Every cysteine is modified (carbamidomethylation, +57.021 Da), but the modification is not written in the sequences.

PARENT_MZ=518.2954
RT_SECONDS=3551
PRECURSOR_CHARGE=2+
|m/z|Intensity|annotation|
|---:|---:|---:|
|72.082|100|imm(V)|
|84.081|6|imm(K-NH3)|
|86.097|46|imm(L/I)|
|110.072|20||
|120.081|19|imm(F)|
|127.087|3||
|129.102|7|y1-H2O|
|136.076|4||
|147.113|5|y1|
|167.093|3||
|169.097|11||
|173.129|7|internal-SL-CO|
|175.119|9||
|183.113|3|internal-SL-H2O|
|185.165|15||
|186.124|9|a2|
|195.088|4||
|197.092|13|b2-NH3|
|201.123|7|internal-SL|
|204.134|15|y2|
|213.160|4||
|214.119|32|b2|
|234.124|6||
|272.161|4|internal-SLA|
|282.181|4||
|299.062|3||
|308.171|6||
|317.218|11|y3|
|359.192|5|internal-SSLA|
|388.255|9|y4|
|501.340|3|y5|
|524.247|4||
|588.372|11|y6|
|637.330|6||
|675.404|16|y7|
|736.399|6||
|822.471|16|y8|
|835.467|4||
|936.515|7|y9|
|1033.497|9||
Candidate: VNFSSLALGK [secure, 99%]
Modifications: none; Elemental formula: C47H78N12O14; Calculated mass: 1034.5760 Da; Precursor error: +0.2 ppm; Matched intensity: 74%; Backbone bonds with an ion: 9 of 9; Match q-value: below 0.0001; Species: Myxococcus xanthus; Observed mass: 1034.576 Da

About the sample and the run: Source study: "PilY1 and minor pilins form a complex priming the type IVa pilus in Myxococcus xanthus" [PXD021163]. Sample organism: Myxococcus xanthus DK 1622. Protease: trypsin. Acquisition instrument: Q Exactive.